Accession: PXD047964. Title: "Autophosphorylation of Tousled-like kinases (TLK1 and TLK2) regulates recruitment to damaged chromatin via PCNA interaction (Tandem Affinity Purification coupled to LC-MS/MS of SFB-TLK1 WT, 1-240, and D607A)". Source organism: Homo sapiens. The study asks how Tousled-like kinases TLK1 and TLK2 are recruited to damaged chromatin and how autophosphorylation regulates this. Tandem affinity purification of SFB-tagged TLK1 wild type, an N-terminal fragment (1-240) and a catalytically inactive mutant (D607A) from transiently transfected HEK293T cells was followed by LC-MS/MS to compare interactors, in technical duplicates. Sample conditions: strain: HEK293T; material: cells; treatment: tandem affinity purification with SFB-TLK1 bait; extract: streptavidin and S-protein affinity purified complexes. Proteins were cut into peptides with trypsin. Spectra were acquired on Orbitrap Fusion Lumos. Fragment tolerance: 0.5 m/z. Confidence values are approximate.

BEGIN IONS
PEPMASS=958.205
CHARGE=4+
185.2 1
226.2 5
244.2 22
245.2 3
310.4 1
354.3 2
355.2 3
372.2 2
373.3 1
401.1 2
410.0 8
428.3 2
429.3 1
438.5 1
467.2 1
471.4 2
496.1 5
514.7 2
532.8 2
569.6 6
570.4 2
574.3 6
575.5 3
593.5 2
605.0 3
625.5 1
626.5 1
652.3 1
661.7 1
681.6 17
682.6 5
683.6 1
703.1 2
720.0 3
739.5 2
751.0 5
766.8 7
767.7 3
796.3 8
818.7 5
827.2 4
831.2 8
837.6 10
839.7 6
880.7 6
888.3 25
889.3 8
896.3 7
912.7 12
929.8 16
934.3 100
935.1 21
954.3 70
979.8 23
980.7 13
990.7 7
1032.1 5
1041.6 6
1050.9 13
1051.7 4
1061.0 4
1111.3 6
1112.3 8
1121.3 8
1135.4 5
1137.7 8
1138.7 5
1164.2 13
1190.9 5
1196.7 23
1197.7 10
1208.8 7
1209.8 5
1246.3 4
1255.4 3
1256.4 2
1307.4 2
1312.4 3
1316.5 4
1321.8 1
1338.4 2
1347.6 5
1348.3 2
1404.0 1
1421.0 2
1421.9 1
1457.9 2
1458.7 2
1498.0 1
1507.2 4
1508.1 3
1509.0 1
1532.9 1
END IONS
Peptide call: SPQNSHSHST(+79.97)PSSSVRPNSPSPTALAFGDHPIVQPK selected as M+1
Chance of being right: 20%
Other possibilities: SPQNSHSHSTPSSSVRPNS(+79.97)PSPTALAFGDHPIVQPK selected as M+1 (20%); SPQNSHS(+79.97)HSTPSSSVRPNSPSPTALAFGDHPIVQPK selected as M+1 (10%); SPQNS(+79.97)HSHSTPSSSVRPNSPSPTALAFGDHPIVQPK selected as M+1 (10%); other (40%)
The site of the modification is ambiguous.
Explained peaks (top candidate): 226.2 y2-H2O | 244.2 y2 | 354.3 y3-H2O | 355.2 y3-NH3 | 410.0 y7(2+) | 569.6 y10(2+) | 605.0 y11(2+) | 681.6 y6 | 682.6 y6 M+1 | 796.3 y15(2+) | 818.7 y7 | 839.7 y16(2+) | 888.3 y17(2+) | 990.7 y9 | 1137.7 y10 | 1138.7 y10 M+1 | 1208.8 y11 | 1209.8 y11 M+1 | 1316.5 b13-H3PO4